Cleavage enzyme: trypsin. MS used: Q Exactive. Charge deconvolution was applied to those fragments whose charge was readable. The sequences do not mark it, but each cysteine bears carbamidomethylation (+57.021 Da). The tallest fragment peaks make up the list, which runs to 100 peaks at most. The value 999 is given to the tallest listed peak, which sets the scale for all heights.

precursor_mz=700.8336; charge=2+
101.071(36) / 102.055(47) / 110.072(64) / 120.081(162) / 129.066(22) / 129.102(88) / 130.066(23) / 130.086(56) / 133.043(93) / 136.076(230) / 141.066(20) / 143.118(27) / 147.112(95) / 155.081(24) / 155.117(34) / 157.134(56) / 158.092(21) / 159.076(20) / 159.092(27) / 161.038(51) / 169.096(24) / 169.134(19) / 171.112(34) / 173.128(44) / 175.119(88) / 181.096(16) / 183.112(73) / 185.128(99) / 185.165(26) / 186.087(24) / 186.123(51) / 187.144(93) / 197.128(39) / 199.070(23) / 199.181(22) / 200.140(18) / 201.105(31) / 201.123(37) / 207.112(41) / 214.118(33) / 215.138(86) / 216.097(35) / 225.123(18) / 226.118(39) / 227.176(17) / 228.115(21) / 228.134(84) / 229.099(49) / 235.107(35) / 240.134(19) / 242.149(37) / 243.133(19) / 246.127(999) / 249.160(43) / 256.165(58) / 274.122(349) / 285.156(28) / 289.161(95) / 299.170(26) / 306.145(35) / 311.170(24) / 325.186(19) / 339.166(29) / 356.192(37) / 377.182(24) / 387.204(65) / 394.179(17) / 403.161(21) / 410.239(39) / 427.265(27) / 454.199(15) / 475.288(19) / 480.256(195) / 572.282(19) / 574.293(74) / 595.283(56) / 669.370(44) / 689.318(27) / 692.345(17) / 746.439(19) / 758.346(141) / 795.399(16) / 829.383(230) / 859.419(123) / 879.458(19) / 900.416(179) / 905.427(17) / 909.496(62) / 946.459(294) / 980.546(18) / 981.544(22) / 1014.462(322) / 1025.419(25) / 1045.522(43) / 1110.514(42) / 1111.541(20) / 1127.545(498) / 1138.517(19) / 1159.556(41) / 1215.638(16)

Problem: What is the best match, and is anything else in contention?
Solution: CILNAAYDTGFR [99%]

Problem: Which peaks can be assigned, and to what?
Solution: 175.119 -> y(1) | 480.256 -> y(4) | 595.283 -> y(5) | 758.346 -> y(6) | 829.383 -> y(7) | 900.416 -> y(8) | 1014.462 -> y(9) | 1127.545 -> y(10) | 274.122 -> b(2) | 387.204 -> b(3) | 572.282 -> b(5) | 158.092 -> y(1)-NH3 | 1110.514 -> y(10)-NH3 | 133.043 -> a(1) | 246.127 -> a(2) | 141.066 -> int TG-H2O | 159.076 -> int TG | 186.087 -> int NA | 199.181 -> int IL-CO | 200.140 -> int LN-CO | 207.112 -> int AY-CO | 227.176 -> int IL | 228.134 -> int LN | 235.107 -> int AY | 299.170 -> int LNA | 306.145 -> int AAY | 120.081 -> imm. F | 136.076 -> imm. Y